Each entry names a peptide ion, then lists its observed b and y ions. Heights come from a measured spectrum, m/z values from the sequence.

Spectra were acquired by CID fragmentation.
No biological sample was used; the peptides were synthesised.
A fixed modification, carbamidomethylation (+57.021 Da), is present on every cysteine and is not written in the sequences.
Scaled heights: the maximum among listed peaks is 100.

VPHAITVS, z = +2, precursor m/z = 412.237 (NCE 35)
197.128 ... 3 "b2"
205.118 ... 12 "y2"
306.166 ... 12 "y3"
310.182 ... 8 "b6(2+)"
314.177 ... 4 "y6(2+)"
334.187 ... 3 "b3"
359.716 ... 71 "b7(2+)"
362.703 ... 4 "y7(2+)"
405.224 ... 2 "b4"
419.250 ... 2 "y4"
490.287 ... 3 "y5"
518.309 ... 31 "b5"
619.356 ... 57 "b6"
627.346 ... 2 "y6"
718.425 ... 100 "b7"
724.399 ... 2 "y7"

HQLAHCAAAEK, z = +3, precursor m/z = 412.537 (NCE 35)
147.113 ... 23 "y1"
225.627 ... 12 "b4(2+)"
245.137 ... 3 "y5(2+)"
266.125 ... 18 "b2"
276.155 ... 5 "y2"
294.156 ... 57 "b5(2+)"
325.152 ... 30 "y6(2+)"
347.193 ... 2 "y3"
374.171 ... 68 "b6(2+)"
379.209 ... 18 "b3"
393.682 ... 100 "y7(2+)"
418.230 ... 10 "y4"
429.200 ... 10 "y8(2+)"
445.208 ... 55 "b8(2+)"
450.246 ... 50 "b4"
480.727 ... 63 "b9(2+)"
485.742 ... 42 "y9(2+)"
489.267 ... 48 "y5"
545.248 ... 82 "b10(2+)"
549.772 ... 28 "y10(2+)"
587.305 ... 27 "b5"
649.297 ... 57 "y6"
786.356 ... 2 "y7"
857.393 ... 2 "y8"

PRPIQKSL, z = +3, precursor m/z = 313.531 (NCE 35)
127.584 ... 3 "b2(2+)"
132.102 ... 8 "y1"
219.134 ... 100 "y2"
232.653 ... 10 "b4(2+)"
238.147 ... 1 "y4(2+)"
254.161 ... 57 "b2"
294.689 ... 4 "y5(2+)"
296.682 ... 21 "b5(2+)"
343.216 ... 72 "y6(2+)"
347.229 ... 17 "y3"
351.214 ... 3 "b3"
360.729 ... 27 "b6(2+)"
404.245 ... 31 "b7(2+)"
421.266 ... 31 "y7(2+)"
464.298 ... 10 "b4"
475.287 ... 21 "y4"
588.372 ... 1 "y5"
592.357 ... 14 "b5"

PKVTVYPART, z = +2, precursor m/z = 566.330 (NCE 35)
226.155 ... 46 "b2"
263.173 ... 6 "b5(2+)"
276.167 ... 2 "y2"
325.223 ... 43 "b3"
347.204 ... 1 "y3"
426.271 ... 14 "b4"
428.750 ... 6 "b8(2+)"
444.257 ... 44 "y4"
453.756 ... 1 "y8(2+)"
506.801 ... 47 "b9(2+)"
517.803 ... 38 "y9(2+)"
525.340 ... 59 "b5"
607.320 ... 100 "y5"
688.403 ... 27 "b6"
706.388 ... 33 "y6"
785.456 ... 1 "b7"
807.436 ... 95 "y7"
856.493 ... 2 "b8"
906.504 ... 100 "y8"
1012.594 ... 3 "b9"

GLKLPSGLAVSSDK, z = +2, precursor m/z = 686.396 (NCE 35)
299.208 ... 4 "b3"
383.745 ... 1 "b8(2+)"
412.292 ... 41 "b4"
436.204 ... 4 "y4"
480.753 ... 1 "y10(2+)"
535.272 ... 2 "y5"
537.295 ... 2 "y11(2+)"
596.377 ... 1 "b6"
601.343 ... 12 "y12(2+)"
606.309 ... 2 "y6"
766.482 ... 2 "b8"
776.415 ... 2 "y8"
837.519 ... 1 "b9"
863.447 ... 2 "y9"
936.588 ... 3 "b10"
960.500 ... 100 "y10"
1073.584 ... 20 "y11"
1225.679 ... 2 "b13"

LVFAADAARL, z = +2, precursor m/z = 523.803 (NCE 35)
213.160 ... 26 "b2"
288.203 ... 11 "y2"
359.240 ... 10 "y3"
360.228 ... 12 "b3"
417.727 ... 39 "y8(2+)"
430.277 ... 9 "y4"
431.265 ... 19 "b4"
458.256 ... 100 "b9(2+)"
467.261 ... 9 "y9(2+)"
502.302 ... 40 "b5"
545.304 ... 20 "y5"
616.341 ... 33 "y6"
617.329 ... 13 "b6"
687.378 ... 22 "y7"
688.366 ... 13 "b7"
759.404 ... 8 "b8"
834.447 ... 82 "y8"
915.505 ... 9 "b9"

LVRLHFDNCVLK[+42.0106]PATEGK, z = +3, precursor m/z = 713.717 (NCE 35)
213.160 ... 1 "b2"
241.676 ... 2 "b4(2+)"
301.661 ... 1 "y6(2+)"
310.206 ... 3 "b5(2+)"
333.177 ... 3 "y3"
369.261 ... 3 "b3"
383.740 ... 3 "b6(2+)"
386.714 ... 3 "y7(2+)"
434.225 ... 3 "y4"
441.253 ... 7 "b7(2+)"
443.256 ... 4 "y8(2+)"
482.345 ... 3 "b4"
492.790 ... 2 "y9(2+)"
498.275 ... 16 "b8(2+)"
505.262 ... 2 "y5"
572.805 ... 3 "y10(2+)"
578.290 ... 44 "b9(2+)"
602.314 ... 88 "y6"
619.404 ... 19 "b5"
627.824 ... 52 "b10(2+)"
629.827 ... 9 "y11(2+)"
684.366 ... 20 "b11(2+)"
687.340 ... 7 "y12(2+)"
760.874 ... 12 "y13(2+)"
766.472 ... 7 "b6"
769.419 ... 100 "b12(2+)"
772.420 ... 34 "y7"
817.945 ... 1 "b13(2+)"
829.404 ... 8 "y14(2+)"
853.464 ... 5 "b14(2+)"
881.499 ... 6 "b7"
885.504 ... 56 "y8"
885.946 ... 26 "y15(2+)"
903.988 ... 3 "b15(2+)"
963.996 ... 4 "y16(2+)"
968.509 ... 12 "b16(2+)"
984.572 ... 13 "y9"
995.542 ... 5 "b8"
997.020 ... 7 "b17(2+)"
1013.531 ... 3 "y17(2+)"
1144.603 ... 3 "y10"
1155.573 ... 2 "b9"
1254.641 ... 5 "b10"
1258.646 ... 2 "y11"
1367.725 ... 4 "b11"
1537.831 ... 2 "b12"

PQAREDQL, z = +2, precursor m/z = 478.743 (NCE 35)
226.119 ... 31 "b2"
227.132 ... 5 "b4(2+)"
260.160 ... 12 "y2"
291.653 ... 3 "b5(2+)"
297.156 ... 5 "b3"
349.167 ... 42 "b6(2+)"
366.188 ... 2 "y6(2+)"
375.187 ... 3 "y3"
413.196 ... 100 "b7(2+)"
430.217 ... 4 "y7(2+)"
453.257 ... 13 "b4"
504.230 ... 2 "y4"
582.299 ... 10 "b5"
660.331 ... 9 "y5"
697.326 ... 55 "b6"
731.368 ... 70 "y6"
825.385 ... 19 "b7"
859.427 ... 21 "y7"

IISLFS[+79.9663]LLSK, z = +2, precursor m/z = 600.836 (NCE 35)
227.175 ... 24 "b2"
234.145 ... 7 "y2"
314.207 ... 10 "b3"
347.229 ... 3 "y3"
387.694 ... 1 "y6(2+)"
427.292 ... 8 "b4"
444.236 ... 5 "y7(2+)"
460.313 ... 5 "y4"
487.752 ... 18 "y8(2+)"
544.294 ... 38 "y9(2+)"
574.360 ... 6 "b5"
627.311 ... 8 "y5"
774.380 ... 18 "y6"
854.442 ... 1 "b7"
887.464 ... 6 "y7"
967.526 ... 4 "b8"
974.496 ... 100 "y8"
1054.558 ... 1 "b9"
1087.580 ... 2 "y9"

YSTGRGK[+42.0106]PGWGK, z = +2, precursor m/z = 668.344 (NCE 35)
204.134 ... 5 "y2"
390.214 ... 6 "y3"
447.235 ... 4 "y4"
464.262 ... 1 "y8(2+)"
473.741 ... 1 "b9(2+)"
492.772 ... 3 "y9(2+)"
543.296 ... 14 "y10(2+)"
544.288 ... 72 "y5"
565.273 ... 6 "b5"
566.780 ... 7 "b10(2+)"
586.812 ... 9 "y11(2+)"
595.291 ... 13 "b11(2+)"
622.294 ... 4 "b6"
714.393 ... 2 "y6"
771.415 ... 4 "y7"
792.400 ... 100 "b7"
889.453 ... 3 "b8"
946.474 ... 12 "b9"
984.537 ... 3 "y9"
1085.585 ... 3 "y10"
1132.553 ... 26 "b10"
1172.617 ... 1 "y11"
1189.575 ... 12 "b11"

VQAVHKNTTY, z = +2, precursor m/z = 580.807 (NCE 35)
182.081 ... 5 "y1"
228.134 ... 63 "b2"
283.129 ... 18 "y2"
299.171 ... 71 "b3"
382.190 ... 9 "y6(2+)"
384.177 ... 2 "y3"
389.222 ... 5 "b7(2+)"
398.240 ... 21 "b4"
431.725 ... 9 "y7(2+)"
439.746 ... 10 "b8(2+)"
467.243 ... 39 "y8(2+)"
490.270 ... 96 "b9(2+)"
498.219 ... 7 "y4"
531.272 ... 23 "y9(2+)"
535.299 ... 37 "b5"
626.314 ... 39 "y5"
663.394 ... 14 "b6"
763.373 ... 98 "y6"
777.437 ... 10 "b7"
862.442 ... 31 "y7"
878.484 ... 24 "b8"
933.479 ... 100 "y8"
979.532 ... 3 "b9"

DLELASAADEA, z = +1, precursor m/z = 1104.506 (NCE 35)
358.161 ... 3 "b3"
542.282 ... 7 "b5"
563.231 ... 12 "y6"
629.314 ... 5 "b6"
634.268 ... 8 "y7"
700.351 ... 25 "b7"
747.352 ... 5 "y8"
771.388 ... 29 "b8"
876.395 ... 3 "y9"
886.415 ... 37 "b9"
1015.458 ... 100 "b10"

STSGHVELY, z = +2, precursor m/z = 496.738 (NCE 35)
182.081 ... 47 "y1"
189.087 ... 5 "b2"
295.165 ... 22 "y2"
402.698 ... 2 "y7(2+)"
406.201 ... 11 "b8(2+)"
424.208 ... 1 "y3"
453.222 ... 2 "y8(2+)"
470.199 ... 4 "b5"
523.276 ... 1 "y4"
569.268 ... 4 "b6"
698.310 ... 28 "b7"
717.357 ... 2 "y6"
804.389 ... 20 "y7"
811.394 ... 100 "b8"